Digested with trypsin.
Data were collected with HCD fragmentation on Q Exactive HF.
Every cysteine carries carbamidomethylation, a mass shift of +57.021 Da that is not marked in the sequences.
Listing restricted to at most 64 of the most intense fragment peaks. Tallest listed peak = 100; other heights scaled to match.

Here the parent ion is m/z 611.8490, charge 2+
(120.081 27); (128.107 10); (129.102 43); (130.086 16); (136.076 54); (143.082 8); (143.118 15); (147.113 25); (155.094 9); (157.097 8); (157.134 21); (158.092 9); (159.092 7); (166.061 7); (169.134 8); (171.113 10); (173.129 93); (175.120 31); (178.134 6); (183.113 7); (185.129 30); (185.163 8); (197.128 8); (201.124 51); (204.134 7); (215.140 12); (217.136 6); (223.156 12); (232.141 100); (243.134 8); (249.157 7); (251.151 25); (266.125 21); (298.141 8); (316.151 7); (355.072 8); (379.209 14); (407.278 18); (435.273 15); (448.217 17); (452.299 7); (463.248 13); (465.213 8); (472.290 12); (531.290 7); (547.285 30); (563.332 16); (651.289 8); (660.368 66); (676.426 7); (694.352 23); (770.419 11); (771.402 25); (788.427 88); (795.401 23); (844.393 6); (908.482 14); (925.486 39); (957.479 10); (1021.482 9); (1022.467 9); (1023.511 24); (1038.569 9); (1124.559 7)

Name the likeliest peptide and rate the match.
LALHQLVTDGR (secure, 99%)

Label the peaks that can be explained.
- y1+, 175.120
- y2+, 232.141
- y4+, 448.217
- y5+, 547.285
- y6+, 660.368
- y7+, 788.427
- y8+, 925.486
- y8++, 463.248
- y9+, 1038.569
- b2+, 185.129
- b4+, 435.273
- b5+, 563.332
- y1-NH3+, 158.092
- y7-H2O+, 770.419
- y7-NH3+, 771.402
- a2+, 157.134
- a4+, 407.278
- int VT-CO, 173.129
- int VT-H2O, 183.113
- int VT, 201.124
- int LH-CO, 223.156
- int LH, 251.151
- int HQ, 266.125
- int VTD-H2O, 298.141
- int VTD, 316.151
- int LHQ, 379.209

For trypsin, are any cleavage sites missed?
No site was missed.

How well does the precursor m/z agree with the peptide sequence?
Calculation gives m/z 611.8488, hence an error of +0.4 ppm.

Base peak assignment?
You are looking at y2+ at m/z 232.141, which corresponds to the last 2 residues (GR), charge 1+.